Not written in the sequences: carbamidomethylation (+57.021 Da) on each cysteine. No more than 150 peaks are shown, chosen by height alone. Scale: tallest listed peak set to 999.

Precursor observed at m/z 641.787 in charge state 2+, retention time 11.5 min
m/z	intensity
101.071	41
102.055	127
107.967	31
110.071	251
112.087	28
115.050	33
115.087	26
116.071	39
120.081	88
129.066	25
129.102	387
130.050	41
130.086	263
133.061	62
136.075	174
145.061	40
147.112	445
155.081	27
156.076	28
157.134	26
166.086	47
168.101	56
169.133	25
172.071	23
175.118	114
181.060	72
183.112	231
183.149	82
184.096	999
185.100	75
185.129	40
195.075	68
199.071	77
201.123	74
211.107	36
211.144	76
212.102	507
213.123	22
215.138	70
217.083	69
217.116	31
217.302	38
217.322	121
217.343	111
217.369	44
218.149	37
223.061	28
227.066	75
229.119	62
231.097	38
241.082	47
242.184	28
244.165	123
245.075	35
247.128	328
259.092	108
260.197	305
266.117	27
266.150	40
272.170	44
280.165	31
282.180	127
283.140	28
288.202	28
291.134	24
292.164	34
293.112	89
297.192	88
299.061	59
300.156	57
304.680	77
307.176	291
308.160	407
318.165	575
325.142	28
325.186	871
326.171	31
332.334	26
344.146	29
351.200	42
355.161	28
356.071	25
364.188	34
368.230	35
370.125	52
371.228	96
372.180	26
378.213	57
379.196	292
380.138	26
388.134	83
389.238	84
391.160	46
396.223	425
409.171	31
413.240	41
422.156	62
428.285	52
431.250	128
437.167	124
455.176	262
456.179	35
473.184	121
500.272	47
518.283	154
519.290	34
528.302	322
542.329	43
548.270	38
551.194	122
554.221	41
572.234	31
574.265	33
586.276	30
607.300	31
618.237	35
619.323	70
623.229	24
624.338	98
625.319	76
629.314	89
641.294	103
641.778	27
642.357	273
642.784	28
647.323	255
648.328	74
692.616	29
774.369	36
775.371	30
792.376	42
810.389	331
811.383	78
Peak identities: y1 +K at 147.112, y2 +I at 260.197, y3 +E at 389.238, y4 +E at 518.283, y5 +E at 647.323, y6 +Y at 810.389, b2 +ED at 245.075, b3 +K(succ) at 473.184, y1-H2O at 129.102, y1-NH3 at 130.086, y2-H2O at 242.184, y3-H2O at 371.228, y4-H2O at 500.272, y5-H2O at 629.314, y6-H2O at 792.376, b2-H2O at 227.066, b3-H2O at 455.176, b4-H2O at 618.237, a1 at 102.055, a2 at 217.083, internal EEE-H2O at 370.125, internal EEE at 388.134, internal YEE at 422.156, internal YEEE at 551.194, Y immonium at 136.075, b3-H2O iso1 at 456.179, y4 iso1 at 519.290, y5 iso1 at 648.328
Call: EDK(succ)YEEEIK 99%
Explained intensity: 27% | Precursor neutral mass: 1281.559 Da | Stretches of unproven order: E1-D2

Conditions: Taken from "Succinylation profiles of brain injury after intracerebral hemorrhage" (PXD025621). The sample is from Mus musculus. The study asks how lysine succinylation of brain proteins changes after intracerebral hemorrhage in mice. Hemorrhage was induced by collagenase injection into the left striatum, with saline-injected sham controls. Brain tissue was taken 3 days later for label-free quantitative succinylproteomics, with three biological replicates per group. Protease used: trypsin. The spectra come from Q Exactive HF, and fragmentation was by HCD.